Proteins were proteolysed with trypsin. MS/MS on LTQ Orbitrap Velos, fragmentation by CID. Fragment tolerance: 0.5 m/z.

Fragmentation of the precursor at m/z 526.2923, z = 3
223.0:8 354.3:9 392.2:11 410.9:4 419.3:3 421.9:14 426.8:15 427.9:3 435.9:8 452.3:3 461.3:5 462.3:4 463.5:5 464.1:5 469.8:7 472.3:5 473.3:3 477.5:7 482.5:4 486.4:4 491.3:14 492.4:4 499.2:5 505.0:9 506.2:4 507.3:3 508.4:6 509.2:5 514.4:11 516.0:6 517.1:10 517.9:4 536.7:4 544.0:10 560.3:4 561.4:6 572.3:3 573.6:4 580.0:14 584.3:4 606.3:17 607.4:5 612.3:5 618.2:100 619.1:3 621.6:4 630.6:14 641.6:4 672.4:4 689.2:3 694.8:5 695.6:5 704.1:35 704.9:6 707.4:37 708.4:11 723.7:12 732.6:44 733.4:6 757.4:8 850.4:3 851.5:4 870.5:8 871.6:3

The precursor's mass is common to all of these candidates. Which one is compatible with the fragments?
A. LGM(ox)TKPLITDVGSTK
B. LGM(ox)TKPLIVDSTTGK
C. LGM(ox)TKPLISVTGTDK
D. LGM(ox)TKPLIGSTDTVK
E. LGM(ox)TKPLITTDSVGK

Candidate A: LGM(ox)TKPLITDVGSTK. The counts of b and y ions that match are 18 for A, 12 for B, 13 for C, 15 for D and 16 for E.

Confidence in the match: 0.99
Peak identities: y14(2+) 732.6; y7 707.4; y13(2+) 704.1; y6 606.3; b8-H2O(2+) 426.8; y12(2+) 630.6; y11(2+) 580.0; y5 491.3; y7 iso1 708.4; y4 392.2; b10(2+) 544.0; y7(2+) 354.3; b7 757.4; b8 870.5; b8(2+) 435.9; y10(2+) 516.0; y6 iso1 607.4; b9(2+) 486.4; y8(2+) 410.9; y5 iso1 492.4; b4 419.3; b8 iso1 871.6